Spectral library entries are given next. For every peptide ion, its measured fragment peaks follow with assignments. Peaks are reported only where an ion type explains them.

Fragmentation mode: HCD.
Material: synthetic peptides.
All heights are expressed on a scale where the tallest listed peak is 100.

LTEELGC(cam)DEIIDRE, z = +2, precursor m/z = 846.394
102.055,3 <imm E>
148.060,2 <y1>
187.144,11 <a2>
197.128,17 <b2-H2O>
203.102,3 <internal TE-CO>
213.086,3 <internal TE-H2O>
215.139,16 <b2>
231.097,12 <internal TE>
241.081,5 <internal EE-H2O>
243.133,3 <internal EL>
259.092,17 <internal EE>
304.162,20 <y2>
326.171,17 <b3-H2O>
342.130,3 <internal TEE-H2O>
344.180,7 <b3>
354.166,4 <internal EEL-H2O>
360.140,17 <internal TEE>
372.178,6 <internal EEL>
419.188,16 <y3>
445.231,5 <a4>
446.170,2 <internal LGC(cam)D>
455.211,8 <b4-H2O>
462.130,2 <internal GC(cam)DE>
473.225,18 <b4>
532.271,20 <y4>
558.312,4 <a5>
568.297,4 <b5-H2O>
586.315,2 <b5>
645.357,12 <y5>
756.386,3 <y6-H2O>
774.401,17 <y6>
837.387,3 <precursor-H2O 2+>
889.424,15 <y7>
1049.458,19 <y8>
1088.468,2 <y9-H2O>
1089.460,2 <y9-NH3>
1106.478,100 <y9>
1219.563,39 <y10>
1330.590,4 <y11-H2O>
1348.605,18 <y11>
1459.638,3 <y12-H2O>
1477.645,12 <y12>
1578.682,3 <y13>
Confidence: 0.99